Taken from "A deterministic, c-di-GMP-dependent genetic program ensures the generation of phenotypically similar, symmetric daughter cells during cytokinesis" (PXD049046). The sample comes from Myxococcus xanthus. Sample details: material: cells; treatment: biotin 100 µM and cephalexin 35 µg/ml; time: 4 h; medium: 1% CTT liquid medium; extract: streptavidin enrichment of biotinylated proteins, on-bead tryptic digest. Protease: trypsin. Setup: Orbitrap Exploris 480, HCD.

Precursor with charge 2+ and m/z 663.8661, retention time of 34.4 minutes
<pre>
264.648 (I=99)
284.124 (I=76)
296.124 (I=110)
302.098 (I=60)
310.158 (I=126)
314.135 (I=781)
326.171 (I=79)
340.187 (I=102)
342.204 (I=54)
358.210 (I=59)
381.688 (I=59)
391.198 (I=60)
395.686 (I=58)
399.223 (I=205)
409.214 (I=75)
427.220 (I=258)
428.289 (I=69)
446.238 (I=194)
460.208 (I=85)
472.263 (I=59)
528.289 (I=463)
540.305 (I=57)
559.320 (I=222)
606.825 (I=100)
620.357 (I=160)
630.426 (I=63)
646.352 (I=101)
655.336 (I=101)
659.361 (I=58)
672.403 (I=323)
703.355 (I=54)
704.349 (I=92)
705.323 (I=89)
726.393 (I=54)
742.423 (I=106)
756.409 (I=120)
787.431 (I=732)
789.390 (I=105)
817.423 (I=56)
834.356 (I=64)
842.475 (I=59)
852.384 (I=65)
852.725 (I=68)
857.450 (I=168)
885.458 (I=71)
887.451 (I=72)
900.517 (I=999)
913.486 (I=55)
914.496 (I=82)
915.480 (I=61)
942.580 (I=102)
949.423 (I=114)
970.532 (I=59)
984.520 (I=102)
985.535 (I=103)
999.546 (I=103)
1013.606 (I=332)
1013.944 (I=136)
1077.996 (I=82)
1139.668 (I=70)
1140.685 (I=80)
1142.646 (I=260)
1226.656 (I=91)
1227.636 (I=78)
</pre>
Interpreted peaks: 296.12 b3-H2O; 314.14 b3; 340.19 int. PEI; 342.20 int. IID; 399.22 a4; 409.21 b4-H2O; 427.22 b4; 446.24 y4; 540.31 b5; 559.32 y5; 620.36 y11++; 655.34 b6; 672.40 y6; 787.43 y7; 900.52 y8; 1013.61 y9; 1142.65 y10
Proposed sequence: SPEIIDLLAEAR (confidence 0.99)
Elemental formula: C58H99N15O20
Calculated mass: 1325.7191 Da
Bond coverage: 8 of 11
Species: Myxococcus xanthus
Observed mass: 1325.718 Da